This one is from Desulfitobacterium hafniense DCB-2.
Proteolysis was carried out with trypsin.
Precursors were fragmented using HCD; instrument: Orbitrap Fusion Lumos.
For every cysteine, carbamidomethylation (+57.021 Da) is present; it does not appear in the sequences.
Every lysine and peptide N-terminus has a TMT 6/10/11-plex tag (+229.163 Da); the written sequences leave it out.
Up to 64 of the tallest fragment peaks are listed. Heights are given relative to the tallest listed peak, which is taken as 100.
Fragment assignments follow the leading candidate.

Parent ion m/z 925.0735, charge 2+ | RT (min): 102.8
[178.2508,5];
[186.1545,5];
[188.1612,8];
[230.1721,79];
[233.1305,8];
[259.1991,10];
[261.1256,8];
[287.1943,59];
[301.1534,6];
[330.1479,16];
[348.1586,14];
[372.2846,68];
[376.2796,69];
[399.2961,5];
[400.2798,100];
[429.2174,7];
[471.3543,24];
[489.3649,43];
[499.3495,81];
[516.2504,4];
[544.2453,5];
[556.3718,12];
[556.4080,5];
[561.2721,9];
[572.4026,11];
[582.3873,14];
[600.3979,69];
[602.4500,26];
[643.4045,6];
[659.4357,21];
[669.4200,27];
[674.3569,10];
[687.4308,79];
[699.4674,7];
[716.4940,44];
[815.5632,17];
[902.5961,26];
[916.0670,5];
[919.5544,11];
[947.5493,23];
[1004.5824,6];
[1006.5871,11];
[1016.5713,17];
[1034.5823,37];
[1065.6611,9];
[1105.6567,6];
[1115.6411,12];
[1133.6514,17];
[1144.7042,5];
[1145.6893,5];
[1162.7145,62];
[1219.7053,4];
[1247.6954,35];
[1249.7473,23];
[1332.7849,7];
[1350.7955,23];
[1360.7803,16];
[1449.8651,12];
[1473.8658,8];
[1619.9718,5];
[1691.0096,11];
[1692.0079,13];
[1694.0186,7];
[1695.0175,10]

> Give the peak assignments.
y1+ +K at 376.2796, y2+ +L at 489.3649, y3+ +L at 602.4500, y4+ +N at 716.4940, y5+ +V at 815.5632, y6+ +S at 902.5961, y7+ +Y at 1065.6611, y8+ +P at 1162.7145, y9+ +S at 1249.7473, y10+ +T at 1350.7955, y11+ +V at 1449.8651, b1+ +G at 287.1943, b2+ +I at 400.2798, b3+ +V at 499.3495, b4+ +T at 600.3979, b5+ +S at 687.4308, b7+ +PY at 947.5493, b8+ +S at 1034.5823, b9+ +V at 1133.6514, b10+ +N at 1247.6954, b11+ +L at 1360.7803, b12+ +L at 1473.8658, y4-NH3+ at 699.4674, y8-H2O+ at 1144.7042, y8-NH3+ at 1145.6893, y10-H2O+ at 1332.7849, b4-H2O+ at 582.3873, b5-H2O+ at 669.4200, b8-H2O+ at 1016.5713, b9-H2O+ at 1115.6411, a1+ at 259.1991, a2+ at 372.2846, a3+ at 471.3543, a4+ at 572.4026, a5+ at 659.4357, a7+ at 919.5544, a8+ at 1006.5871, a9+ at 1105.6567, a10+ at 1219.7053, p-H2O++ at 916.0670, int PY-CO at 233.1305, int PY at 261.1256, int SVN at 301.1534, int SPY-H2O at 330.1479, int SPY at 348.1586, int PYSVN at 561.2721, int PYSVNL at 674.3569, whole tag at 230.1721

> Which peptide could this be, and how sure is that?
GIVTSPYSVNLLK
Match confidence: secure, 99%